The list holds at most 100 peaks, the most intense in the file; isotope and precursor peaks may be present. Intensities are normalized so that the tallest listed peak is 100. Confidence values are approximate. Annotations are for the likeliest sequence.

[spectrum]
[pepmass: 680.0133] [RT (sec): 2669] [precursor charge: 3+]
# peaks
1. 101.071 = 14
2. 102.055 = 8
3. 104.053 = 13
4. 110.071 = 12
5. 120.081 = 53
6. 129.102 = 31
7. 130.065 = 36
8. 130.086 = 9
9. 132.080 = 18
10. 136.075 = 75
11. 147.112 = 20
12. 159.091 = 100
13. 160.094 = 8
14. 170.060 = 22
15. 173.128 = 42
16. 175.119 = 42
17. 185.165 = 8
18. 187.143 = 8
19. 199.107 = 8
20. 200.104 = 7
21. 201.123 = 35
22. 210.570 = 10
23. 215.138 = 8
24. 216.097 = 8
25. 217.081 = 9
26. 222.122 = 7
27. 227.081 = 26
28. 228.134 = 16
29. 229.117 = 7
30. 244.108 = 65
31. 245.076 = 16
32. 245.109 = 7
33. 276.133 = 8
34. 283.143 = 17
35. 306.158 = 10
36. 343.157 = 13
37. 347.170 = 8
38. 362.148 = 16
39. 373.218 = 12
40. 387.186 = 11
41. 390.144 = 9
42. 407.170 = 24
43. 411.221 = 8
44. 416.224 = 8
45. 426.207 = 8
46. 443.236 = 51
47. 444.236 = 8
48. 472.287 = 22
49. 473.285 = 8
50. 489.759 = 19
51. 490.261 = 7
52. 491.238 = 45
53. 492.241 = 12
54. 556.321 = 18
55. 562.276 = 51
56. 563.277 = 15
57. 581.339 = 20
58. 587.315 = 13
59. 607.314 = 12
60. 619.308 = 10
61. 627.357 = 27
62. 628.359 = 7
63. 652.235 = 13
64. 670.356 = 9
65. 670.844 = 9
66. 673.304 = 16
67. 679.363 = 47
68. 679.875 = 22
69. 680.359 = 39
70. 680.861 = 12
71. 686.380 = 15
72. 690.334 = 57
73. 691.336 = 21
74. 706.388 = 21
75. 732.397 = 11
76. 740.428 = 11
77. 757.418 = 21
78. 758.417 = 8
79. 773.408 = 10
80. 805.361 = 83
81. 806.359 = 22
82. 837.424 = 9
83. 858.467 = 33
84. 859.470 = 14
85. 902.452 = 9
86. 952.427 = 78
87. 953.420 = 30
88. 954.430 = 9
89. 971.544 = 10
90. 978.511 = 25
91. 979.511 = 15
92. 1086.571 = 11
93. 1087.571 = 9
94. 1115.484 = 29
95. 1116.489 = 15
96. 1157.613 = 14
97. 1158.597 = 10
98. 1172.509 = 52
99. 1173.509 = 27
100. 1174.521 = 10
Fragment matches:
| m/z | ion |
|---|---|
| 175.119 | y1+ +R |
| 443.236 | y4+ +PGN |
| 222.122 | y4++ |
| 556.321 | y5+ +L |
| 627.357 | y6+ +A |
| 740.428 | y7+ +I |
| 607.314 | b6+ |
| 706.388 | b7+ +V |
| 837.424 | b8+ +M |
| 426.207 | y4-NH3+ |
| 101.071 | Q immonium |
| 102.055 | E immonium |
| 104.053 | M immonium |
| 110.071 | H immonium |
| 444.236 | y4+ M+1 |
| 628.359 | y6+ M+1 |
Putative IDs:
1. VHGLAEVMQGEM[+15.9949]IALPGNR: 85%
Mods: oxidation on M12; Calculated monoisotopic mass: 2037.0136 Da; Mass error: +2.2 ppm; Matched intensity: 13%; Cleavages seen: 8 of 18; Measured neutral mass: 2037.018 Da; Stretches of unproven order: V1-E6, Q9-M12, P16-N18
Further peaks fit a co-eluting peptide: WGYFDQAGQMR, 2+, precursor 679.80. Ions: b2+ 244.108, y2+ 306.158, b3+ 407.170, y4+ 491.238, y5+ 562.276, y6+ 690.334, y7+ 805.361, y8+ 952.427, y10+ 1172.509

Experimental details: Proteins were subjected to digestion with trypsin. The instrument used was Q Exactive HF.